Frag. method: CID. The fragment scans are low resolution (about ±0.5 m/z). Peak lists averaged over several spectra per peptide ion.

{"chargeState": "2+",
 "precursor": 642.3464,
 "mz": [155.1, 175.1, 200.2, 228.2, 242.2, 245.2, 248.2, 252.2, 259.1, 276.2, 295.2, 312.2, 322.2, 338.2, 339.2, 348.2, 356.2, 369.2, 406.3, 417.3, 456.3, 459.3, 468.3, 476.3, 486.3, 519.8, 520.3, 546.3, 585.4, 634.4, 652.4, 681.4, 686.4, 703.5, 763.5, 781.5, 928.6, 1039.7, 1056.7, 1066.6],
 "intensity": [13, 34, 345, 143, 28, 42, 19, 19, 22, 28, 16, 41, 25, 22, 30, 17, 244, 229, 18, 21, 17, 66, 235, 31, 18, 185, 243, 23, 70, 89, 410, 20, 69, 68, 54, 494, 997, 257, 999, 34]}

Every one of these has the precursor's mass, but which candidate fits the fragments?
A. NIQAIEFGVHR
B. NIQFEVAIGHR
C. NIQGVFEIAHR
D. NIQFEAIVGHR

NIQFEAIVGHR, choice D. The b and y ion matches total 8 for A, 10 for B, 7 for C and 12 for D.

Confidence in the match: almost certain, 99%
Annotation: 1056.7 y9, 928.6 y8, 781.5 y7, 652.4 y6, 200.2 a2, 1039.7 y9-NH3, 356.2 b3, 468.3 y4, 369.2 y3, 519.8 y9-H2O^2, 228.2 b2, 585.4 y10^2, 686.4 b6-NH3, 703.5 b6, 763.5 y7-H2O, 312.2 y2, 175.1 y1, 339.2 b3-NH3, 338.2 b3-H2O, 486.3 b4-NH3, 295.2 y2-NH3